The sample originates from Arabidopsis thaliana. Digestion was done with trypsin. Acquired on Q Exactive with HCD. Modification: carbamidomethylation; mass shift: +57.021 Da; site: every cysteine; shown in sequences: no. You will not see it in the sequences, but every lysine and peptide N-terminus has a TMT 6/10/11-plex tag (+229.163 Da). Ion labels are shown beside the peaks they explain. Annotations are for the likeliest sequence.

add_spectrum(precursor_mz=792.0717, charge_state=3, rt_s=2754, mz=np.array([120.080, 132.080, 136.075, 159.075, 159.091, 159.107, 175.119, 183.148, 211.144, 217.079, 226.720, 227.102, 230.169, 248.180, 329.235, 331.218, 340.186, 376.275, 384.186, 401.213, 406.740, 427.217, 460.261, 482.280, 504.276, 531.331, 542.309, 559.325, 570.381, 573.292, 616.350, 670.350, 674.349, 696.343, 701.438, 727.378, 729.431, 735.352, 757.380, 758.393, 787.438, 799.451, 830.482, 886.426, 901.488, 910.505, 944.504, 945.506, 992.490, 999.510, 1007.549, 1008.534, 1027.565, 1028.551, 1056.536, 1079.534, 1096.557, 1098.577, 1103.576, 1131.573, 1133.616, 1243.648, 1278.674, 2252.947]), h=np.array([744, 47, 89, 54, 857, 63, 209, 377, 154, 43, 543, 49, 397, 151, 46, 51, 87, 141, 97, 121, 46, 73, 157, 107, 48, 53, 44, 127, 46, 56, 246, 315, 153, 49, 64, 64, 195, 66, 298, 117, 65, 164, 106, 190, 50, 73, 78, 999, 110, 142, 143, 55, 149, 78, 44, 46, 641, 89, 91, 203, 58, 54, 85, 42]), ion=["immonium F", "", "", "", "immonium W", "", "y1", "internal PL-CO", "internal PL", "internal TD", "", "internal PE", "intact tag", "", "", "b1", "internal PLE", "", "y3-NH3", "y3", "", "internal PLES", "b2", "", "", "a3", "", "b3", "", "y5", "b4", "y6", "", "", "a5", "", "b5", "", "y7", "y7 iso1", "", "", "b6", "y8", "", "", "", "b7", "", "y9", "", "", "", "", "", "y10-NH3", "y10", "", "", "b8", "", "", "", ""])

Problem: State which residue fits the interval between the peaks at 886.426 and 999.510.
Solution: For a gap of 113.084, the match is leucine or isoleucine (L/I), with residue mass 113.084.

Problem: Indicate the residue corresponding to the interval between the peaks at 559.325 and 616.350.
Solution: That is a gap of 57.025, so it matches glycine (G) (residue mass 57.021).

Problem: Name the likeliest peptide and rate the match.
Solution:
  TEVGLTDWFPLESPATPER | 99%